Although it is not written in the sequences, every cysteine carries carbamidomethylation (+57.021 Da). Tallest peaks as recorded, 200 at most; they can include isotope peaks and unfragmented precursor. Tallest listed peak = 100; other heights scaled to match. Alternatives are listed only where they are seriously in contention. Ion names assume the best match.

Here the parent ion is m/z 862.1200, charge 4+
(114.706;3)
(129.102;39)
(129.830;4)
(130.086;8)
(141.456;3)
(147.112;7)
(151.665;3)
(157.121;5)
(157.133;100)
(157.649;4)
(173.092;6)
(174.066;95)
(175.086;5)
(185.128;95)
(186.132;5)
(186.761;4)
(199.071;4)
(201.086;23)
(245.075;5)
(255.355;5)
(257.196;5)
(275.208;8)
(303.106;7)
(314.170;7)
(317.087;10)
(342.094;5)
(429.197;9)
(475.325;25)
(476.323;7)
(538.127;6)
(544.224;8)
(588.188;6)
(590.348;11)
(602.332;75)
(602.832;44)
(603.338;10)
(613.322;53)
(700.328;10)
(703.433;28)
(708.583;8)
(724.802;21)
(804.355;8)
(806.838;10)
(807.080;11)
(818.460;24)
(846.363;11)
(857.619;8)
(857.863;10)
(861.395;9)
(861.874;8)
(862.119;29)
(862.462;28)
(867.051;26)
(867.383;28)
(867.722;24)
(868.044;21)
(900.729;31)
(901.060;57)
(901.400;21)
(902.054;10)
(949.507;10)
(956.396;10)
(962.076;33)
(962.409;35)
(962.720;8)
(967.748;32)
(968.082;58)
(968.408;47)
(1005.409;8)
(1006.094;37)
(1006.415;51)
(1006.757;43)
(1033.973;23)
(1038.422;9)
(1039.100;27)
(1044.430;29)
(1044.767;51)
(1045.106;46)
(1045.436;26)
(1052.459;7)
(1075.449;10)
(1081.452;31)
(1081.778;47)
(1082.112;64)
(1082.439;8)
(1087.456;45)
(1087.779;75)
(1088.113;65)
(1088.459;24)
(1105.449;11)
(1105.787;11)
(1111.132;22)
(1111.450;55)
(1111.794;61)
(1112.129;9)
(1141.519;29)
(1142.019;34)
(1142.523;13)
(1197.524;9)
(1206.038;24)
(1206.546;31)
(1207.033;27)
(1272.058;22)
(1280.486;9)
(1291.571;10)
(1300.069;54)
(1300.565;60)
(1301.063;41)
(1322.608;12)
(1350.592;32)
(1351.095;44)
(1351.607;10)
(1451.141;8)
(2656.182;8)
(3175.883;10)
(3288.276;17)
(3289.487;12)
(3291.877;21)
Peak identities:
147.11	y1 +K
275.21	y2 +K
475.33	y4 +TV
590.35	y5 +D
703.43	y6 +I
818.46	y7 +D
949.51	y8 +M
1322.61	y11 +DEE
1141.52	y19^2
1206.04	y20^2 +E
804.36	y20^3
185.13	b2 +LA
314.17	b3 +E
429.20	b4 +D
544.22	b5 +D
129.10	y1-H2O
130.09	y1-NH3
257.20	y2-H2O
1197.52	y20-NH3^2
157.13	a2
857.62	p-H2O^4
857.86	p-NH3^4
862.12	p^4
186.13	b2 isotope
1142.02	y19^2 isotope
1142.52	y19^2 2nd isotope
1206.55	y20^2 isotope
Sequence: LAEDDWTGM(+15.99)ESEEENKKDDEEMDIDTVKK
Reliability: fair, 75%
Other possibilities: LAEDDW(+15.99)TGMESEEENKKDDEEMDIDTVKK [speculative, 20%]
Neutral mass: 3444.451 Da

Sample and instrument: Material from Homo sapiens was analysed. Protein cleavage by trypsin. The spectra were recorded with HCD fragmentation.